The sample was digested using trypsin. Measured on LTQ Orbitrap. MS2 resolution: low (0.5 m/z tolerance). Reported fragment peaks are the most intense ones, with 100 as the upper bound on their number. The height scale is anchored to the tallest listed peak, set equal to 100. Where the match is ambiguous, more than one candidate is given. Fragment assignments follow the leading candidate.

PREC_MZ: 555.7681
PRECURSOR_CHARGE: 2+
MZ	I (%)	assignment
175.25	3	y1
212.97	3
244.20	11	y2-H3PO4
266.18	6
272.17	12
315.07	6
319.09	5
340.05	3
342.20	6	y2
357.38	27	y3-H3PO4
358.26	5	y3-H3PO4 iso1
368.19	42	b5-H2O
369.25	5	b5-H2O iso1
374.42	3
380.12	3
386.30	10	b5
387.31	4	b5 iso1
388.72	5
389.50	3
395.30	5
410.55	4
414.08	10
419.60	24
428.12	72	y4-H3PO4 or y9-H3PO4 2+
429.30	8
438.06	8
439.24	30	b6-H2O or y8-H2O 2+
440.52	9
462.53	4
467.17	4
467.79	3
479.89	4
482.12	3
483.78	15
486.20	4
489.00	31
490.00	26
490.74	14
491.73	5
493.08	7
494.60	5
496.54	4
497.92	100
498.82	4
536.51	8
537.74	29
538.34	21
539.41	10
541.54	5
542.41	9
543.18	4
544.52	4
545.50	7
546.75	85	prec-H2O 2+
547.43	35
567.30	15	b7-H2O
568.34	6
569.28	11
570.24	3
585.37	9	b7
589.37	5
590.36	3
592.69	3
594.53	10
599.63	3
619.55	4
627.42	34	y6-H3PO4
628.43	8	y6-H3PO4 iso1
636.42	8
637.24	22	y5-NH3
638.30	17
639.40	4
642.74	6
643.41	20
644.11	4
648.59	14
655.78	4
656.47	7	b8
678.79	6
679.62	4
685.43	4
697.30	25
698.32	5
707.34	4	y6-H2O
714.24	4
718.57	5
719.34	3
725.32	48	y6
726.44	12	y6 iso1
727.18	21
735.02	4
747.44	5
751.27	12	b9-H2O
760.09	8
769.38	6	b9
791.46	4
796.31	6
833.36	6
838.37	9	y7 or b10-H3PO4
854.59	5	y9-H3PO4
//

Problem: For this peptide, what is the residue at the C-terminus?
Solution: It is arginine (R).

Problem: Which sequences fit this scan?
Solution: GTGGLAQALS[Phospho]R, 99%